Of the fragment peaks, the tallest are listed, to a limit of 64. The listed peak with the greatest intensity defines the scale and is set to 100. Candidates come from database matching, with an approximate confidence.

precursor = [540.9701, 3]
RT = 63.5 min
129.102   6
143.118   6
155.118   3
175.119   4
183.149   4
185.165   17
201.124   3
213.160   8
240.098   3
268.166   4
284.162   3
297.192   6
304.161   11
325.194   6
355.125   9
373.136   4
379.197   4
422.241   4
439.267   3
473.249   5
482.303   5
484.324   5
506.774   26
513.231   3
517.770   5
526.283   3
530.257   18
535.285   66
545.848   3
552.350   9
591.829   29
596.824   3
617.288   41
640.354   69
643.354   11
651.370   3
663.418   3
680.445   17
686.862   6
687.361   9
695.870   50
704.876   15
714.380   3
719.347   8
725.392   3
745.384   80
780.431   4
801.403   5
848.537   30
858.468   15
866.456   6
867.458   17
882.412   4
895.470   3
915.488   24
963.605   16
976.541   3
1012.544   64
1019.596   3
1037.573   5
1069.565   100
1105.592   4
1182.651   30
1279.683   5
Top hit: LVEPLGPGIKSPEER, probability 99%
Molecular formula: C72H121N19O23; Calculated mass: 1619.8883 Da; Precursor error: +0.1 ppm; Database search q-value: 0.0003; Protein: Trifunctional enzyme subunit alpha, mitochondrial (Hadha, Q8BMS1); Species: Mus musculus; Termini: one end was not made by the enzyme
Identified fragments: [(175.119, "y1"), (185.165, "a2"), (213.160, "b2"), (268.166, "int(PLG)"), (304.161, "y2"), (422.241, "int(PLGPG)"), (506.774, "y9^2+"), (513.231, "y4-NH3"), (526.283, "y10-H2O^2+"), (530.257, "y4"), (535.285, "y10^2+"), (591.829, "y11^2+"), (617.288, "y5"), (640.354, "y12^2+"), (695.870, "y13-H2O^2+"), (704.876, "y13^2+"), (745.384, "y6"), (858.468, "y7"), (915.488, "y8"), (1012.544, "y9"), (1069.565, "y10"), (1182.651, "y11")]

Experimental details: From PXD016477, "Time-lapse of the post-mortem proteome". Species: Mus musculus. The sample: strain: CBB6F1; material: mandible (dentary); genotype: wild type; treatment: post-mortem at 21 °C; time: 24 h post-mortem. The digestion used trypsin. The instrument in this experiment was Q Exactive.